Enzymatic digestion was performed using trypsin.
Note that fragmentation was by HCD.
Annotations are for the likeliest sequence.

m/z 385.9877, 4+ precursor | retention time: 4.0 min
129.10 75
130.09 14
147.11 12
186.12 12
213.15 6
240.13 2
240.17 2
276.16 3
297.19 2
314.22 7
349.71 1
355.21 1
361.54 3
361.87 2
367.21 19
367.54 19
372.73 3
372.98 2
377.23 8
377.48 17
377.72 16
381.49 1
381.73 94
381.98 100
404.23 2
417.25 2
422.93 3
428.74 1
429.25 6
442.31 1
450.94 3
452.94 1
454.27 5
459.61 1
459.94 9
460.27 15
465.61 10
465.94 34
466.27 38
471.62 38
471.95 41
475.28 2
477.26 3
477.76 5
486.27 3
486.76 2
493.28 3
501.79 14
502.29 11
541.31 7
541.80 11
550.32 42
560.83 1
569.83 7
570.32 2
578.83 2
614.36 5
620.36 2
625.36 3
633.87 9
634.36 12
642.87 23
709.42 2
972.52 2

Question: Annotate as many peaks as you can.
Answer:
147.11 → y1+
276.16 → y2+
501.79 → y8++
550.32 → y9++
367.21 → y9+++
614.36 → y10++
642.87 → y11++
471.62 → y12+++
129.10 → b2++
314.22 → b3+
442.31 → b4+
465.61 → b12+++
130.09 → y1-NH3+
493.28 → y8-NH3++
541.31 → y9-H2O++
541.80 → y9-NH3++
633.87 → y11-H2O++
634.36 → y11-NH3++
240.17 → b2-NH3+
297.19 → b3-NH3+
213.15 → b4-NH3++
381.49 → precursor-H2O++++
381.73 → precursor-NH3++++
186.12 → int. KG
381.98 → precursor-NH3++++ 13C
471.95 → y12+++ 13C

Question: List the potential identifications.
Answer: KKGKPGKRKEQEK
Confidence in the match: 0.99